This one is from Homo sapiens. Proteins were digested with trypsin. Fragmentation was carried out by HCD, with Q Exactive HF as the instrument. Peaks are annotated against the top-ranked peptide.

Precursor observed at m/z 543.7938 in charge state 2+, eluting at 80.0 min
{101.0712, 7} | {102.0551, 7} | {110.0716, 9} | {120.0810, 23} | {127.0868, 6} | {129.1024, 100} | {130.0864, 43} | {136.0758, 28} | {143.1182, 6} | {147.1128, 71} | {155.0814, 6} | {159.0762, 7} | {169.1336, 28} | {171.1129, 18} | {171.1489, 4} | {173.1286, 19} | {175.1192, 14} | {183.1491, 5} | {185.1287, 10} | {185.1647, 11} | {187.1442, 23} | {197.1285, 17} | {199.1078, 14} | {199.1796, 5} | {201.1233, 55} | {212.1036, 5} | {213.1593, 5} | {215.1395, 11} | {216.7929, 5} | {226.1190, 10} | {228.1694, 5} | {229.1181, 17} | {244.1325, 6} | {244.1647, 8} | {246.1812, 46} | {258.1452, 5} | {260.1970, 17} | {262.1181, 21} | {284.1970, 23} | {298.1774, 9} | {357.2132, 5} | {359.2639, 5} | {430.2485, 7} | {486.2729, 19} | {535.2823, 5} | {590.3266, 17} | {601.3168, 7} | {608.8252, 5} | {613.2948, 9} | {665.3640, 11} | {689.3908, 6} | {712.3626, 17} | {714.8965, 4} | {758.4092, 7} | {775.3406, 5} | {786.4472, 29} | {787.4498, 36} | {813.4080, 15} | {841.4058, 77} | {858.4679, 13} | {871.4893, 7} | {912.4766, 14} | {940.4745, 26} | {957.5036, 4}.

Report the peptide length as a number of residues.
The peptide is 9 residues long.

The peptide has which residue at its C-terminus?
Lysine (K).

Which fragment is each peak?
147.1128 -> y1 +K | 246.1812 -> y2 +V | 601.3168 -> y5 +PEE | 858.4679 -> y7 +TR | 229.1181 -> b2 +DI | 712.3626 -> b6 | 841.4058 -> b7 +E | 940.4745 -> b8 +V | 129.1024 -> y1-H2O | 130.0864 -> y1-NH3 | 228.1694 -> y2-H2O | 357.2132 -> y3-H2O | 201.1233 -> a2 | 813.4080 -> a7 | 912.4766 -> a8 | 535.2823 -> precursor-NH3++ | 102.0551 -> E immonium

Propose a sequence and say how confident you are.
1. DITRPEEVK (confidence 99%)

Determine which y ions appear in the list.
y1, y2, y5 and y7.

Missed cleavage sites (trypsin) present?
Zero missed sites.